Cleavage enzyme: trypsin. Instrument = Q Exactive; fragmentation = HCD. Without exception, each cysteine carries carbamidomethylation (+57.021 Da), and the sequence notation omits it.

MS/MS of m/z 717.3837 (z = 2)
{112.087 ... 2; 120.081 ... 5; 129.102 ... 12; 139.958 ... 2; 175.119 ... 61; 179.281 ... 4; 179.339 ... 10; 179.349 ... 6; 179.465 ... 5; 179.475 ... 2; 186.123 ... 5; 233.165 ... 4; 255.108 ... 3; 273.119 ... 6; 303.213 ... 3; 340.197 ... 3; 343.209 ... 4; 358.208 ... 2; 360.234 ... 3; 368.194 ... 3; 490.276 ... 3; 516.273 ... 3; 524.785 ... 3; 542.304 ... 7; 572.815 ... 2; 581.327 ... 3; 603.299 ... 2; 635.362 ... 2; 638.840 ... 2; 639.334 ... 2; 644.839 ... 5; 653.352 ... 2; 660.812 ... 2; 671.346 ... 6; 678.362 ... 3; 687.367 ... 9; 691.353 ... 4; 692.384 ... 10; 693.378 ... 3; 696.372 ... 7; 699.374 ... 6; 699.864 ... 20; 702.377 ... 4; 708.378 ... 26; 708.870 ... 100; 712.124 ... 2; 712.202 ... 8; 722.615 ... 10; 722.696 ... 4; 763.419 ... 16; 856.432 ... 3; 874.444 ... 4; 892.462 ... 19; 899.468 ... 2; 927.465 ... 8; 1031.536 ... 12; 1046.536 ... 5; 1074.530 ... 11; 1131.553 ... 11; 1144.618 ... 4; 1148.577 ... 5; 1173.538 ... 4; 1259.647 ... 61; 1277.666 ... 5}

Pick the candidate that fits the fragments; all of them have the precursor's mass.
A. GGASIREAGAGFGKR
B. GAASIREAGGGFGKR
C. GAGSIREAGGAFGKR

C. Match counts for b and y ions: 16 for A, 9 for B and 18 for C.

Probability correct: 0.99
Peak annotations:
| m/z | ion |
|---|---|
| 175.119 | y1 |
| 303.213 | y2 |
| 360.234 | y3 |
| 635.362 | y6 |
| 692.384 | y7 |
| 763.419 | y8 |
| 892.462 | y9 |
| 524.785 | y10^2+ |
| 581.327 | y11^2+ |
| 653.352 | y13^2+ |
| 273.119 | b4 |
| 542.304 | b6 |
| 671.346 | b7 |
| 856.432 | b10 |
| 927.465 | b11 |
| 1074.530 | b12 |
| 1131.553 | b13 |
| 1259.647 | b14 |
| 343.209 | y3-17 |
| 490.276 | y4-17 |
| 874.444 | y9-18 |
| 1031.536 | y10-17 |
| 516.273 | y10-17^2+ |
| 1144.618 | y11-17 |
| 572.815 | y11-17^2+ |
| 644.839 | y13-17^2+ |
| 255.108 | b4-18 |
| 368.194 | b5-18 |
| 899.468 | a11 |
| 1046.536 | a12 |
| 708.378 | prec-18^2+ |
| 708.870 | prec-17^2+ |
| 186.123 | internal GK |
| 112.087 | R-17 immonium |
| 120.081 | F immonium |